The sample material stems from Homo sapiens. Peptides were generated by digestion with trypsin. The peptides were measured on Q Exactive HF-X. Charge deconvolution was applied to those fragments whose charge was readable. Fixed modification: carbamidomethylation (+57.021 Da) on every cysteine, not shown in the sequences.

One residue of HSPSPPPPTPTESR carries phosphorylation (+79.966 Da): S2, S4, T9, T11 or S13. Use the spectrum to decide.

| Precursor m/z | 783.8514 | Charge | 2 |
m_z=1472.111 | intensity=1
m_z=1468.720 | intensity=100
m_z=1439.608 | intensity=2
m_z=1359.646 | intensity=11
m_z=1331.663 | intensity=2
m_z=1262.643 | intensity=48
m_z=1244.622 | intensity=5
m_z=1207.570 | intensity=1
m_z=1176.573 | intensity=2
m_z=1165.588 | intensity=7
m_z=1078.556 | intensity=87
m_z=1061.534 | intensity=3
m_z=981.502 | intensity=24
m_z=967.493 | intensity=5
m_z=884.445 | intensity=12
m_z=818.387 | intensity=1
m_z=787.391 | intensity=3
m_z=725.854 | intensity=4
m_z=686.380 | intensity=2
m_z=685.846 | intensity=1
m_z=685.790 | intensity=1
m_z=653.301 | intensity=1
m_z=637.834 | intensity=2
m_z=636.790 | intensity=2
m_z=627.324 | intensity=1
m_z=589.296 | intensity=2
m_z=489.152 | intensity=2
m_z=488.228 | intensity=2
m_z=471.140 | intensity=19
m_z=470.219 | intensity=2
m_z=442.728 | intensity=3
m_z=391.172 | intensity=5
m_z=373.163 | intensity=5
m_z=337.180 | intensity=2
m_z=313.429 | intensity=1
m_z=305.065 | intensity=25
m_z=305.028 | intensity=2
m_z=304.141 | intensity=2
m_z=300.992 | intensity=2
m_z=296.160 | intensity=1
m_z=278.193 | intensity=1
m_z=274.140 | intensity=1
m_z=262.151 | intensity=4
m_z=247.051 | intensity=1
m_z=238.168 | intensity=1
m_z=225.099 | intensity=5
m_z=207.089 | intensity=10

Putting the modification on S2 matches b2 at 305.065, y11 at 1165.588 and y12 at 1262.643; putting it on S4 does not. Supporting ion data: b2 at 305.065, y10 at 1078.556 and y12 at 1262.643. Fit: S2, not T9. The signal assigned to b2 at 305.065, y10 at 1078.556 and y12 at 1262.643 is compatible with S2 and not with T11. The modification is located at S2, i.e. HS[Phospho]PSPPPPTPTESR.

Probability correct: 99%
Marked peaks: 207.089 (b2-H3PO4); 262.151 (y2); 296.160 (internal PPT); 304.141 (b3-H3PO4); 305.065 (b2); 391.172 (b4-H3PO4); 442.728 (y8++); 471.140 (b4-H2O); 488.228 (b5-H3PO4); 489.152 (b4); 589.296 (y5); 787.391 (y7); 884.445 (y8); 981.502 (y9); 1061.534 (y10-NH3); 1078.556 (y10); 1165.588 (y11); 1207.570 (b12-H3PO4); 1244.622 (y12-H2O); 1262.643 (y12); 1331.663 (y13-H3PO4)